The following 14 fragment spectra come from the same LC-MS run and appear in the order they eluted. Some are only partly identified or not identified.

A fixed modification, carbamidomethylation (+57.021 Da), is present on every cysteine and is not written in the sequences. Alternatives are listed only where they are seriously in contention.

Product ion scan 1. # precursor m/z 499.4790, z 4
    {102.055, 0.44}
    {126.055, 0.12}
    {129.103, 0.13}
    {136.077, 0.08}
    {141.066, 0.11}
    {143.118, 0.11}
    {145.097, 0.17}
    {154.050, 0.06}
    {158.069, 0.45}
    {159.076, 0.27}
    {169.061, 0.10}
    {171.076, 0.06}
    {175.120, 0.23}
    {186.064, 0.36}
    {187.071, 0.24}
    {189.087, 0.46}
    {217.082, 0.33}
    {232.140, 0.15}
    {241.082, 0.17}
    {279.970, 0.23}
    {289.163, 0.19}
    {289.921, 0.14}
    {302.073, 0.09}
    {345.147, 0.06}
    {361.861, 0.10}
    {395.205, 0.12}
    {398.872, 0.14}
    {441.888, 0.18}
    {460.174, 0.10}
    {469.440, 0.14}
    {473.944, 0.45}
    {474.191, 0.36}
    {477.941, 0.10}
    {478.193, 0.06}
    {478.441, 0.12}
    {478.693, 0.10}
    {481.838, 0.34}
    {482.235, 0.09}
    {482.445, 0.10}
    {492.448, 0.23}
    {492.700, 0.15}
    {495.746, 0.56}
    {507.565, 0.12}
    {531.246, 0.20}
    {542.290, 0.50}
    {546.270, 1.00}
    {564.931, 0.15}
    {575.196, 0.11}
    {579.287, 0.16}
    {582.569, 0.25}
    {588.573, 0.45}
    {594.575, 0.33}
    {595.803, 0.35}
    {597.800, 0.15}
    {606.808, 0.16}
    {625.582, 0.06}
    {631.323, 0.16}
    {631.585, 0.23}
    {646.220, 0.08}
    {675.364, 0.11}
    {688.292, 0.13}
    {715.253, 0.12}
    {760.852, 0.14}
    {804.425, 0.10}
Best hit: SGEDADASAVTGEEDEKKR as its M+1 isotope (99%)
Annotated peaks: y1 175.12, y6 804.43, y8^2 495.75, y9^2 546.27, y10^2 595.80, y11^2 631.32, b5 460.17, b6 575.20, b7 646.22, b8-H2O 715.25, imm E 102.06

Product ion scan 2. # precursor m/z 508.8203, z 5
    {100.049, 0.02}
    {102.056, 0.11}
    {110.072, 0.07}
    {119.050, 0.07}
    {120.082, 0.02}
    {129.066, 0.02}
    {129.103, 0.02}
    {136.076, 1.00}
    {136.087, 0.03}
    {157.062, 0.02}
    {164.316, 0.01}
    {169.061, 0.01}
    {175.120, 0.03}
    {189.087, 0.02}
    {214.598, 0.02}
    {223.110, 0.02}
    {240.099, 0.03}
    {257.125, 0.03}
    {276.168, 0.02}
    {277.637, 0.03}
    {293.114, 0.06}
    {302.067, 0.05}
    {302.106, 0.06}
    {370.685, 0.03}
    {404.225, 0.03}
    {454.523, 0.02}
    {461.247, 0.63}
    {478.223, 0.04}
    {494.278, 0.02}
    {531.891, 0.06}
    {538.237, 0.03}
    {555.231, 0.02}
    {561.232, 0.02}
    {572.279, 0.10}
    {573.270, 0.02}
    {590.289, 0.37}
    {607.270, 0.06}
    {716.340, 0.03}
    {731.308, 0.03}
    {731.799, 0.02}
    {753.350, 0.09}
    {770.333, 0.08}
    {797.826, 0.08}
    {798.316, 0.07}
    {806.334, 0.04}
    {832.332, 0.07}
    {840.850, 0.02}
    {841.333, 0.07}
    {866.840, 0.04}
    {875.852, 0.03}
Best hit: QQFFEHHHSSSGSDSSYEGQTR as its M+2 isotope (90%)
Annotated peaks: y1 175.12, y2 276.17, y3 404.23, y4 461.25, y5 590.29, y6 753.35, b2 257.13, b14^2 806.33, y5-H2O 572.28, b2-NH3 240.10, b14-NH3^2 797.83, b15-H2O^2 840.85, b15-NH3^2 841.33, YE internal 293.11, imm E 102.06, imm H 110.07, imm F 120.08, imm Y 136.08

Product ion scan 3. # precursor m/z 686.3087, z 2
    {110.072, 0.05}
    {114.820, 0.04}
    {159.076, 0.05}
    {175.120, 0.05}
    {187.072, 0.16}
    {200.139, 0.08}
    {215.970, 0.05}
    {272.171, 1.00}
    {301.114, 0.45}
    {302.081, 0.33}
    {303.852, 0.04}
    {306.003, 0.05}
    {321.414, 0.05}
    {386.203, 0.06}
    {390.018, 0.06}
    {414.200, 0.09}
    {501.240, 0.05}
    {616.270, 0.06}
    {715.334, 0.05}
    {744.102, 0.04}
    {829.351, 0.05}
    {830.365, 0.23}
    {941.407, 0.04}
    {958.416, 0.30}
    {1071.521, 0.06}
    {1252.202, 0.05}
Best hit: DANIQDVN(deam)NDPR (90%); or DANIQDVNN(deam)DPR (5%)
The site of the modification is ambiguous.
Annotated peaks for the leading candidate: y1 175.12, y2 272.17, y4 501.24, y5 616.27, y6 715.33, y7 830.37, y8 958.42, y9 1071.52, b2 187.07, b3 301.11, b4 414.20, y8-NH3 941.41, a2 159.08, a4 386.20

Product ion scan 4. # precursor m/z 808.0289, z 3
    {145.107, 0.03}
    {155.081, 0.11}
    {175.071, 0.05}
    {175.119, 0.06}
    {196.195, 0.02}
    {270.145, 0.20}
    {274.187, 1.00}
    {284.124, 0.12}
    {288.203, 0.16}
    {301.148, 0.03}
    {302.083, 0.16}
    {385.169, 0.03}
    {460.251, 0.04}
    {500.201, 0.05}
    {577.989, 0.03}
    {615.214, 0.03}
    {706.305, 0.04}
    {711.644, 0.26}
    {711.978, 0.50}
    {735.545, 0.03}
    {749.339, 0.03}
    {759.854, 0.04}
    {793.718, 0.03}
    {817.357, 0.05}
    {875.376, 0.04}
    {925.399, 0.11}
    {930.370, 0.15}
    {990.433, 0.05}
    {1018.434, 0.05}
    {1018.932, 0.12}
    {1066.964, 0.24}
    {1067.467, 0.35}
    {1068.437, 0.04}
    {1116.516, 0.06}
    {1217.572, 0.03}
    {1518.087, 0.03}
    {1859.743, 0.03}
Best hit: SSLPGETDDNVCETRPSDADVR as its M+2 isotope (90%)
Annotated peaks: y1 175.12, y2 274.19, y4 460.25, y13^2 759.85, y14^2 817.36, y16^2 925.40, y18^2 1018.43, y19^2 1066.96, y19^3 711.64, y20^3 749.34, b2 175.07, b3-H2O 270.15, PG internal 155.08, PGE internal 284.12, PGET internal 385.17, PGETD internal 500.20, y19^3 isotope 711.98, y18^2 isotope 1018.93, y19^2 isotope 1067.47

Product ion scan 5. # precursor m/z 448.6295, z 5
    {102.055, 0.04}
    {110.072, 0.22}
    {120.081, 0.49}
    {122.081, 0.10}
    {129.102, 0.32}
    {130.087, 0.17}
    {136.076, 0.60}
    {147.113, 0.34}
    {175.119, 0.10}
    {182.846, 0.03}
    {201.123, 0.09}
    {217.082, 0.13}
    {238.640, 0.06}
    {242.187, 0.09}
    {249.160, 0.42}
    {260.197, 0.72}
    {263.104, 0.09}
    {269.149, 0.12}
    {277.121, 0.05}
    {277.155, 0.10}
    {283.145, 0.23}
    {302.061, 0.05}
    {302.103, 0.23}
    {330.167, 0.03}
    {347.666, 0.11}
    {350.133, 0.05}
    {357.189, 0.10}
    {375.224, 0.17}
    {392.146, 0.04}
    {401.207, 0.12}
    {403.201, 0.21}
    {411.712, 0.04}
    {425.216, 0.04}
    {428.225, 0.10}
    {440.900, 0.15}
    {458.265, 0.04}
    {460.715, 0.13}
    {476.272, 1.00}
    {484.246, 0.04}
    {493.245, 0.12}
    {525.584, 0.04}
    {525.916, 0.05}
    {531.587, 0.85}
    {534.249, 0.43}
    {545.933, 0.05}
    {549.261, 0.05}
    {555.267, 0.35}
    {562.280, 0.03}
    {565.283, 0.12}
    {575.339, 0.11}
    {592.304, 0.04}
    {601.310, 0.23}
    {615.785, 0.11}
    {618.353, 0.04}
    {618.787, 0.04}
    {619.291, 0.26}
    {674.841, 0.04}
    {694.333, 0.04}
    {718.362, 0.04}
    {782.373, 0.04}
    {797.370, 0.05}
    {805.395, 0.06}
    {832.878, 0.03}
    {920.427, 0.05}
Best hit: RAEAHEKLEHFEDAVTDLK as its M+1 isotope (99%)
Annotated peaks: y1 147.11, y2 260.20, y3 375.22, y4 476.27, y4^2 238.64, y5 575.34, b3 357.19, b4 428.23, b5 565.28, b5^2 283.15, b6 694.33, b6^2 347.67, b7^2 411.71, b10^2 601.31, b10^3 401.21, b11^2 674.84, b12^3 493.25, b13^3 531.59, b14^3 555.27, y1-H2O 129.10, y1-NH3 130.09, y2-H2O 242.19, y4-H2O 458.27, b7-NH3 805.40, b7-NH3^2 403.20, b10-H2O^2 592.30, VT internal 201.12, TD internal 217.08, FE internal 277.12, TDL internal 330.17, FED internal 392.15, imm E 102.06, imm H 110.07, imm F 120.08

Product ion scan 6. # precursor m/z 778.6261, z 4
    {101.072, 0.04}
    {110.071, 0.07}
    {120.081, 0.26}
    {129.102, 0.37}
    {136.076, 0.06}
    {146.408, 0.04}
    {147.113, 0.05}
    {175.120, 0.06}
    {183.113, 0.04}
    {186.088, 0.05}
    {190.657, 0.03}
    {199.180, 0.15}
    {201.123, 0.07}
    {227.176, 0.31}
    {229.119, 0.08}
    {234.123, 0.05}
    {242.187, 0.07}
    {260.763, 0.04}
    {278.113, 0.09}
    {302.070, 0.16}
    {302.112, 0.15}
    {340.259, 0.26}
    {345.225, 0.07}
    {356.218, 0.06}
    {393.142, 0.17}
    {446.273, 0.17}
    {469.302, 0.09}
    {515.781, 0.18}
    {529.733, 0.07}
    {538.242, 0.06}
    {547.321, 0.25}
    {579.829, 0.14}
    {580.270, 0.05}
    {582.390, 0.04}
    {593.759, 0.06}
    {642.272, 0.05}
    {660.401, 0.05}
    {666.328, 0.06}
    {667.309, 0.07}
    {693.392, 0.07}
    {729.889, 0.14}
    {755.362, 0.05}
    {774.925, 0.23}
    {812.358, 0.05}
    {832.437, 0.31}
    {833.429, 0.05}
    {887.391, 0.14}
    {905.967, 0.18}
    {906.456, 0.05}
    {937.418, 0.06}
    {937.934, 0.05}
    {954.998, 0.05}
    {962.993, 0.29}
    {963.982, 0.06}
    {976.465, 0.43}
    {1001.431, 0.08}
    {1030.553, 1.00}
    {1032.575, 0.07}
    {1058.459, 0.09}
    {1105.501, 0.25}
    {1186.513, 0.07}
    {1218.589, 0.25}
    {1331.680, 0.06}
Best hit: IDDVHSYGNGQNFDYNLKPGTDITTLGR as its M+1 isotope (99%)
Annotated peaks: y1 175.12, y3 345.23, y4 446.27, y5 547.32, y6 660.40, y10 1030.55, y10^2 515.78, y11^2 579.83, y13^2 693.39, y14^2 774.93, y15^2 832.44, y16^2 905.97, y17^2 962.99, b2 229.12, b5 580.27, b6 667.31, b8 887.39, b9 1001.43, b10 1058.46, b10^2 529.73, b11 1186.51, b11^2 593.76, b7-H2O 812.36, b12-NH3^2 642.27, a2 201.12, GQ internal 186.09, LK internal 242.19, YN internal 278.11, DYN internal 393.14, imm Q 101.07, imm H 110.07, imm F 120.08, imm Y 136.08

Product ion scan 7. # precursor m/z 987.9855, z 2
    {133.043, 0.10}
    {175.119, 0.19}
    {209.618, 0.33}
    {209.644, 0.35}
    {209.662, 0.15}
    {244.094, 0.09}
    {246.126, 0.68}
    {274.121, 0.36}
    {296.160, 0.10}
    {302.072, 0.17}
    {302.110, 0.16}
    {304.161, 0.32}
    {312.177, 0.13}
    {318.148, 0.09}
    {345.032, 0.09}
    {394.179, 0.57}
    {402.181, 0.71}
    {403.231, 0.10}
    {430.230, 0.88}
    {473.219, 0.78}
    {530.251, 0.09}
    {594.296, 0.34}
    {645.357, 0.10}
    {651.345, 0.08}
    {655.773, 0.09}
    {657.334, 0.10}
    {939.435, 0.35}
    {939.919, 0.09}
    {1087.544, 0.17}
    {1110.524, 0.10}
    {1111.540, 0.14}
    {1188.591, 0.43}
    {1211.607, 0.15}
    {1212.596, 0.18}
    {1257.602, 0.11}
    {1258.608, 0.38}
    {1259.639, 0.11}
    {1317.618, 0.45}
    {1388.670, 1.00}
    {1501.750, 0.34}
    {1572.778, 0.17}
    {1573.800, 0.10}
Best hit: CLQALAETEQNAELVER as its M+1 isotope (99%)
Annotated peaks: y1 175.12, y2 304.16, y3 403.23, y5 645.36, y9 1087.54, y10 1188.59, y11 1317.62, y12 1388.67, y13 1501.75, y14 1572.78, b2 274.12, b3 402.18, b4 473.22, b6 657.33, a1 133.04, a2 246.13

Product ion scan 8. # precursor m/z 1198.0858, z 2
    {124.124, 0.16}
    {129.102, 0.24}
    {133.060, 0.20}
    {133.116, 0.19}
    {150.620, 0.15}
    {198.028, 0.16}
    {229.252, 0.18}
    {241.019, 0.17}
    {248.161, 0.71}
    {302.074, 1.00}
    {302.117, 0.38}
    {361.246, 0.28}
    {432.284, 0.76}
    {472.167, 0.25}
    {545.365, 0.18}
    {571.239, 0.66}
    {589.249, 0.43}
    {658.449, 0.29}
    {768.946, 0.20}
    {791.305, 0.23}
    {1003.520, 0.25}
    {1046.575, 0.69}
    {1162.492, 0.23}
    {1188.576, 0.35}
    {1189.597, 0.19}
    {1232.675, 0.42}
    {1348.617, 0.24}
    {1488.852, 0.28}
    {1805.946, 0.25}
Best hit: GSEDTVSDDKQSVSADDLLALTK as its M+1 isotope (99%)
Annotated peaks: y2 248.16, y3 361.25, y4 432.28, y5 545.37, y6 658.45, y10 1046.58, y12 1232.68, y14 1488.85, y19^2 1003.52, b6 589.25, b8 791.31, b11 1162.49, y1-H2O 129.10, b5-H2O 472.17, b6-H2O 571.24, p-H2O^2 1188.58

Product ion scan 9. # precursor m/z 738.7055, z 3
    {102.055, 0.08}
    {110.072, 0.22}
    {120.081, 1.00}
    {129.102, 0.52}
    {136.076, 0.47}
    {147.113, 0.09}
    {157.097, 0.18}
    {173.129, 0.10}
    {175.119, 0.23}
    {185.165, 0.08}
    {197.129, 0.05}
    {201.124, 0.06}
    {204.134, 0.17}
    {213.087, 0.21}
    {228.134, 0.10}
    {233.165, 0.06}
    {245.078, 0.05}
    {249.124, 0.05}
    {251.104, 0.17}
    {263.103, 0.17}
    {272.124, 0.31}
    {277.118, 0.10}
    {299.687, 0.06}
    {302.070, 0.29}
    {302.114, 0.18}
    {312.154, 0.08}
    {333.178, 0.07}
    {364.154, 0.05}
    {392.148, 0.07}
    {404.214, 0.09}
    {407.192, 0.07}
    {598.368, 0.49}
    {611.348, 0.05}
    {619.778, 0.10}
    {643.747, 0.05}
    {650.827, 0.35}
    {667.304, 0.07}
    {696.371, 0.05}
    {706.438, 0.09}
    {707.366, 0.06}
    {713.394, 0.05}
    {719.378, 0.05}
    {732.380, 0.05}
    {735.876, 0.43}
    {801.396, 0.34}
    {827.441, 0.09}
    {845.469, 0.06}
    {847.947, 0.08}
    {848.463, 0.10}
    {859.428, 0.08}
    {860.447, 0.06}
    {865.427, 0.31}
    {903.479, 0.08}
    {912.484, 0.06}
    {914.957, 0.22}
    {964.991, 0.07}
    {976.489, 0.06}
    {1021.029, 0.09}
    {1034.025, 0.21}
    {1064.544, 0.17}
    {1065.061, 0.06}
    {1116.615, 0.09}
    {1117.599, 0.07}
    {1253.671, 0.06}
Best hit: FN(deam)EQAEQIHSAIINTIAEGK (99%)
Annotated peaks: y1 147.11, y2 204.13, y3 333.18, y4 404.21, y7 732.38, y8 845.47, y11 1116.62, y12 1253.67, y16^2 847.95, y18^2 976.49, y19^2 1034.03, b2 263.10, b3 392.15, y1-H2O 129.10, y17-NH3^2 903.48, b11-H2O^2 619.78, a3 364.15, imm E 102.06, imm H 110.07, imm F 120.08

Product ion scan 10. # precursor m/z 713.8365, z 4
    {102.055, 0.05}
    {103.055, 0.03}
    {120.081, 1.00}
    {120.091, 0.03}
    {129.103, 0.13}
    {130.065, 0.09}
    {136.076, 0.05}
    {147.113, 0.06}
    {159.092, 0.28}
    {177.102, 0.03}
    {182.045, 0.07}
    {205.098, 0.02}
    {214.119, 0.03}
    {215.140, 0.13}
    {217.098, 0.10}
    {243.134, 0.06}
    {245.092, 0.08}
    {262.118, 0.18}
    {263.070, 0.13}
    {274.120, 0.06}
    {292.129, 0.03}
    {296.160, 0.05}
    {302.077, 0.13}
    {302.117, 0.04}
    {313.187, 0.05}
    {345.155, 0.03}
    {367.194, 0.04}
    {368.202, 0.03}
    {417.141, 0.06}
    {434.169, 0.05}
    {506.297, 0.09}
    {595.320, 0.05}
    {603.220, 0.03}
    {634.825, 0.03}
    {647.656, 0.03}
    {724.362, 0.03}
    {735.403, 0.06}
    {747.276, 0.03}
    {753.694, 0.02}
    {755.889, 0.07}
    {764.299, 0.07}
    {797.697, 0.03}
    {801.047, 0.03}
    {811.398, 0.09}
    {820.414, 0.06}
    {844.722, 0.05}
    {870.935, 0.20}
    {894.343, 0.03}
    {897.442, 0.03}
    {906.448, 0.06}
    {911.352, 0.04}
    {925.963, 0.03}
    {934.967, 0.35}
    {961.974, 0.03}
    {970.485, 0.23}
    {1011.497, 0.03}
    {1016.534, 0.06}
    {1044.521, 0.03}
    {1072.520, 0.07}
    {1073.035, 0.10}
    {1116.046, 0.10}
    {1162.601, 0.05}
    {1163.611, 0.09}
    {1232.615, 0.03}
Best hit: FNGDWSGFAGATELEKEFETQGSSKK as its M+2 isotope (99%)
Annotated peaks: y1 147.11, y5 506.30, y7 735.40, y7^2 368.20, y9 1011.50, y11^2 634.83, y13^2 755.89, y14^2 820.41, y15^2 870.94, y16^2 906.45, y17^2 934.97, y18^2 970.49, y20^2 1072.52, y21^2 1116.05, y23^3 844.72, b2 262.12, b4 434.17, b7 764.30, b8 911.35, y1-H2O 129.10, y14-H2O^2 811.40, y16-H2O^2 897.44, y17-H2O^2 925.96, y18-NH3^2 961.97, b2-NH3 245.09, b3-NH3 302.12, b4-NH3 417.14, b5-NH3 603.22, b7-NH3 747.28, b8-NH3 894.34, GF-CO internal 177.10, GF internal 205.10, EL-CO internal 215.14, EL internal 243.13, WS internal 274.12, SGF internal 292.13, imm E 102.06, imm F 120.08, imm W 159.09

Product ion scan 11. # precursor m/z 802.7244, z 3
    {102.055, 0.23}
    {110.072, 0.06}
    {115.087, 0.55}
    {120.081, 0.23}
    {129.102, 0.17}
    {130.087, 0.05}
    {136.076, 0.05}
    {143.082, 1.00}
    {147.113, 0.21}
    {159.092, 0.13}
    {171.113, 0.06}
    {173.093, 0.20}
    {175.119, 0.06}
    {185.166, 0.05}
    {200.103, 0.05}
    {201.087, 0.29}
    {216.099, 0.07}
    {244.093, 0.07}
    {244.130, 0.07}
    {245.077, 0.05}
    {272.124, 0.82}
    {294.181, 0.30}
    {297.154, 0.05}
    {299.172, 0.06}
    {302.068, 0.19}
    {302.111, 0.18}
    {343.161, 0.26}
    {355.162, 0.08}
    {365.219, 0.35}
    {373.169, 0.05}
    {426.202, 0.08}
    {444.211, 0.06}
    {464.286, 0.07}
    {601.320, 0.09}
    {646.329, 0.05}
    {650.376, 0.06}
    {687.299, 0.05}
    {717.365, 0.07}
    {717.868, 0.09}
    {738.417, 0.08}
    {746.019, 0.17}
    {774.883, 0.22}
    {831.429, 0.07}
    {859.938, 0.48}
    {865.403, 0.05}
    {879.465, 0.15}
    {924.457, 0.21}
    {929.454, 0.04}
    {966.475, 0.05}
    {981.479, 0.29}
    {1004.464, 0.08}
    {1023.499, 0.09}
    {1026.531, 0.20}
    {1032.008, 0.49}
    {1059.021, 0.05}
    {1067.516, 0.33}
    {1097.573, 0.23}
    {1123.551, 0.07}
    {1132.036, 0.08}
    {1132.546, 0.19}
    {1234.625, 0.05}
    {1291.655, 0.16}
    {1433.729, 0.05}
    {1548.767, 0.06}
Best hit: AAEATNEGLDAAGHAFGTAWVAFK as its M+1 isotope (99%)
Annotated peaks: y1 147.11, y2 294.18, y3 365.22, y4 464.29, y5 650.38, y8 879.47, y9 1026.53, y10 1097.57, y11 1234.63, y12 1291.66, y12^2 646.33, y14 1433.73, y14^2 717.37, y15 1548.77, y15^2 774.88, y16^2 831.43, y17^2 859.94, y18^2 924.46, y19^2 981.48, y20^2 1032.01, y21^2 1067.52, y22^2 1132.04, b2 143.08, b3 272.12, b4 343.16, b5 444.21, b7 687.30, y1-H2O 129.10, y1-NH3 130.09, y20-NH3^2 1023.50, y21-NH3^2 1059.02, y22-NH3^2 1123.55, b5-H2O 426.20, a2 115.09, a3 244.13, GL internal 171.11, AT internal 173.09, AAG internal 200.10, AE internal 201.09, TN internal 216.10, NE internal 244.09, AEAT internal 373.17, imm E 102.06, imm H 110.07, imm F 120.08, imm W 159.09, y14^2 isotope 717.87, y22^2 isotope 1132.55

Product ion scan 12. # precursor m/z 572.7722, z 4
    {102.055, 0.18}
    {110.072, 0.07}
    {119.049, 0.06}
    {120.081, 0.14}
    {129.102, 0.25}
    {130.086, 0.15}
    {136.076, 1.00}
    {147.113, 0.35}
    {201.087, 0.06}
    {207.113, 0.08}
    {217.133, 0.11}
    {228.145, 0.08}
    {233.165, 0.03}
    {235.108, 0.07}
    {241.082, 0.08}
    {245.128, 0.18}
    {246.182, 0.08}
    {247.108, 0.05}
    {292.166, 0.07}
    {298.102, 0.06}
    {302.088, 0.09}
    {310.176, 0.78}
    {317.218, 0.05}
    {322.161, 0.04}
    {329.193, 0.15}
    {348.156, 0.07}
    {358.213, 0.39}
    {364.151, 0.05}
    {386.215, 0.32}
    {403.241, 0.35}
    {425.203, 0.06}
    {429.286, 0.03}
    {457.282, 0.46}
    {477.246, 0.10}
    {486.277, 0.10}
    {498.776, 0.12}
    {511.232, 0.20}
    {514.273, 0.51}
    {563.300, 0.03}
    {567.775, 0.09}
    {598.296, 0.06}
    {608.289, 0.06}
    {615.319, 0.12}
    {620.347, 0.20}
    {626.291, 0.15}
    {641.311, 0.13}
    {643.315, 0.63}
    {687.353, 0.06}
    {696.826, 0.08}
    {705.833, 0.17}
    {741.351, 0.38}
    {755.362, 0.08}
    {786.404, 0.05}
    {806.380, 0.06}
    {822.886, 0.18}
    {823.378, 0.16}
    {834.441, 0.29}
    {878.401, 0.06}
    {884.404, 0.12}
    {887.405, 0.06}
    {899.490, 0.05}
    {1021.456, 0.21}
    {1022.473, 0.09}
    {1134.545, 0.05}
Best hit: RATGQEYAEFLHEFMCAVK as its M+1 isotope (99%)
Annotated peaks: y1 147.11, y2 246.18, y3 317.22, y4 477.25, y5 608.29, y6 755.36, y7 884.40, y8 1021.46, y8^2 511.23, y9 1134.55, y9^2 567.78, y10^2 641.31, y11^2 705.83, y12^2 741.35, y13^2 822.89, y14^2 887.41, b2 228.15, b3 329.19, b4 386.22, b5 514.27, b6 643.32, b6^2 322.16, b7 806.38, y1-H2O 129.10, y1-NH3 130.09, y11-H2O^2 696.83, y14-H2O^2 878.40, b6-NH3 626.29, a5 486.28, a6 615.32, AE internal 201.09, YA-CO internal 207.11, YA internal 235.11, AEF internal 348.16, EYA internal 364.15, imm E 102.06, imm H 110.07, imm F 120.08, imm Y 136.08

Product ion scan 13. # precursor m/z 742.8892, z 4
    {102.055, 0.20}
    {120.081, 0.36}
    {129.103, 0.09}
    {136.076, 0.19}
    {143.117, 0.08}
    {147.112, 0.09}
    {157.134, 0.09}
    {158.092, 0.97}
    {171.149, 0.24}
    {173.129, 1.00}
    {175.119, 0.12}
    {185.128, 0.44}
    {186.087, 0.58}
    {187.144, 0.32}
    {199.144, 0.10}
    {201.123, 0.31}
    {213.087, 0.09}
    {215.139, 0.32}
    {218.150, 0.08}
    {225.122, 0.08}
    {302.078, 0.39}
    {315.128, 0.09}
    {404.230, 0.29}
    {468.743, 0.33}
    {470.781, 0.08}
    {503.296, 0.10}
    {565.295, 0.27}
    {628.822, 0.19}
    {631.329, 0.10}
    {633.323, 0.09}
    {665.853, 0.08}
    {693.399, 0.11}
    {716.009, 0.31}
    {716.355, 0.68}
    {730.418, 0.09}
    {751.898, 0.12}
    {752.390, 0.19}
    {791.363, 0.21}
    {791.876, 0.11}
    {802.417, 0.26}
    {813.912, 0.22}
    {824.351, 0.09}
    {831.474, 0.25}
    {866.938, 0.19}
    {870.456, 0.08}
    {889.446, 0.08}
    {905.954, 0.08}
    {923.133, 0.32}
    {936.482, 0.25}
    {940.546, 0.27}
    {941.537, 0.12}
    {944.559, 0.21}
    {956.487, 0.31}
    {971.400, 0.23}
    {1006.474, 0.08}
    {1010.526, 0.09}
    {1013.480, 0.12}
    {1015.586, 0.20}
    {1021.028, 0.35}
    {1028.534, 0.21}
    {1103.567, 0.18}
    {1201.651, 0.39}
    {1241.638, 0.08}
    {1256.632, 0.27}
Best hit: SLPLRPEIDDVETATSLIQNVEKEDR as its M+1 isotope (75%); or other (25%)
Annotated peaks: y1 175.12, y7 889.45, y11^2 665.85, y13^2 751.90, y14^2 802.42, y15^2 866.94, y24^3 923.13, b2 201.12, y1-NH3 158.09, a2 173.13, imm E 102.06

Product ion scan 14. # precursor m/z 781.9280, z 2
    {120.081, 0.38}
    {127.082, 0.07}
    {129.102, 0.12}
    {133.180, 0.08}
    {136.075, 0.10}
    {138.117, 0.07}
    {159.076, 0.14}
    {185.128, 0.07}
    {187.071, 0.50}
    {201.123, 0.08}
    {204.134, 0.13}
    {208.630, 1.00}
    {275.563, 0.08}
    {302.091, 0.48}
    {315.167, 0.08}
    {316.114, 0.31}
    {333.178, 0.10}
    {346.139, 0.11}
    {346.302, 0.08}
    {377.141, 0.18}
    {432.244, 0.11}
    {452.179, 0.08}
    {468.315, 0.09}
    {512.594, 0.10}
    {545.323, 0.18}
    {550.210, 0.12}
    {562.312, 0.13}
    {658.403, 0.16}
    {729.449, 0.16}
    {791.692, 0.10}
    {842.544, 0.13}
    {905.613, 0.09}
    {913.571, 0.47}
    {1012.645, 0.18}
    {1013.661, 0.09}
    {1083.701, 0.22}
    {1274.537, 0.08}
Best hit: GEEYAVALALLVEGK as its M+1 isotope (99%)
Annotated peaks: y2 204.13, y3 333.18, y4 432.24, y5 545.32, y6 658.40, y7 729.45, y8 842.54, y9 913.57, y10 1012.65, b2 187.07, b3 316.11, b5 550.21, y1-H2O 129.10, y3-H2O 315.17, a2 159.08, AL internal 185.13, imm Y 136.08

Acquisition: The biological material was derived from Arabidopsis thaliana. Sample details: strain: Columbia-0; genotype: wild type. Enzymatic digestion was performed using trypsin. Mass spectrometer Q Exactive HF, fragmentation HCD.